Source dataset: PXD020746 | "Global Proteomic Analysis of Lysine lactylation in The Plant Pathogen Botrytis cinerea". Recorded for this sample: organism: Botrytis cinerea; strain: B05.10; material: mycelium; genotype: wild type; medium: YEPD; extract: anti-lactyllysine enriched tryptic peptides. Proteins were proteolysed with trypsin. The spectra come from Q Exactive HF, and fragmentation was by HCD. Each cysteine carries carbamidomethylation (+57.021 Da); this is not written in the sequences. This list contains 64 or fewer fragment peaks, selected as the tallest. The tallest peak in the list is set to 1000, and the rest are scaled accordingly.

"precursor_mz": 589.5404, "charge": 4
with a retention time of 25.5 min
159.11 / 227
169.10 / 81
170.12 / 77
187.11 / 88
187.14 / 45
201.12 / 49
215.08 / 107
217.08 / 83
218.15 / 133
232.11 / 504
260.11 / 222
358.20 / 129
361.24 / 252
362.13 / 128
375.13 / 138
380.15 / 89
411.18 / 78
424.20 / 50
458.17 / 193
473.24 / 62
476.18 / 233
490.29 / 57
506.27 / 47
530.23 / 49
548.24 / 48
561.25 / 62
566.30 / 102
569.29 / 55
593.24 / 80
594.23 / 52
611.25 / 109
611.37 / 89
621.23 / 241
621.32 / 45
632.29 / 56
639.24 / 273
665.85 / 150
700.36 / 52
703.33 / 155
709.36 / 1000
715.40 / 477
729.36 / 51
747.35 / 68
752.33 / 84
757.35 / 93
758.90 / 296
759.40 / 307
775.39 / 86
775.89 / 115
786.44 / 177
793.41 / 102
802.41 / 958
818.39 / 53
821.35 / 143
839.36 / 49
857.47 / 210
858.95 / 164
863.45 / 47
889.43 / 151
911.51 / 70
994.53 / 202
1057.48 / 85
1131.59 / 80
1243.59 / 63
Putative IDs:
1. CVDTYISVSAQHHAAPQEK[hydroxyisobutyryl]K | very likely, 85%
2. something unlisted | long shot, 15%
Modifications: hydroxyisobutyrylation on K19
Molecular formula: C101H159N29O34S
Calculated monoisotopic mass: 2354.1325 Da
Error: -0.0 ppm
Bonds covered: 15 of 19
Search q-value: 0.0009
Measured neutral mass: 2354.132 Da
Annotation: 361.24 -> y_2; 490.29 -> y_3; 715.40 -> y_5; 358.20 -> y_5++; 786.44 -> y_6; 857.47 -> y_7; 994.53 -> y_8; 1131.59 -> y_9; 566.30 -> y_9++; 665.85 -> y_11++; 709.36 -> y_12++; 473.24 -> y_12+++; 758.90 -> y_13++; 506.27 -> y_13+++; 802.41 -> y_14++; 858.95 -> y_15++; 260.11 -> b_2; 375.13 -> b_3; 476.18 -> b_4; 639.24 -> b_5; 752.33 -> b_6; 839.36 -> b_7; 621.32 -> y_10-H2O++; 700.36 -> y_12-H2O++; 793.41 -> y_14-H2O++; 458.17 -> b_4-H2O; 621.23 -> b_5-H2O; 821.35 -> b_7-H2O; 232.11 -> a_2; 611.25 -> a_5; 159.11 -> int. SV-CO; 169.10 -> int. AP; 187.11 -> int. SV; 201.12 -> int. IS; 217.08 -> int. DT; 362.13 -> int. DTY-H2O; 380.15 -> int. DTY; 424.20 -> int. SAQH; 569.29 -> int. PQEK[hydroxyisobutyryl]; 759.40 -> y_13++ 13C